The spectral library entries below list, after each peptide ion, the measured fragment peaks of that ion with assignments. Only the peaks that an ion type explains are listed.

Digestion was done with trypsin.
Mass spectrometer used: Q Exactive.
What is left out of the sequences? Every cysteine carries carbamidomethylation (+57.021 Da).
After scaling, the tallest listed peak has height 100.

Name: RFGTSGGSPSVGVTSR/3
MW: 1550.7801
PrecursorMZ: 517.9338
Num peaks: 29
158.092 9 y1-NH3
167.081 15 int SP-H2O
175.119 22 y1
185.092 12 int SP
189.087 5 int TS
245.124 9 y2-NH3
262.151 21 y2
346.171 15 y3-NH3
363.199 22 y3
462.266 19 y4
501.276 4 y5-H2O
502.265 4 y11 2+
531.267 7 b5-H2O
549.278 7 b5
578.304 6 a6
588.285 3 b6-H2O
606.298 17 b6
618.359 55 y6
635.325 16 a7
663.320 55 b7
687.382 4 y7-H2O
688.368 5 y7-NH3
722.357 100 a8
732.342 40 b8-H2O
750.352 79 b8
784.429 12 y8-H2O
802.439 67 y8
916.424 55 b10-H2O
934.436 22 b10
Estimated confidence: 0.99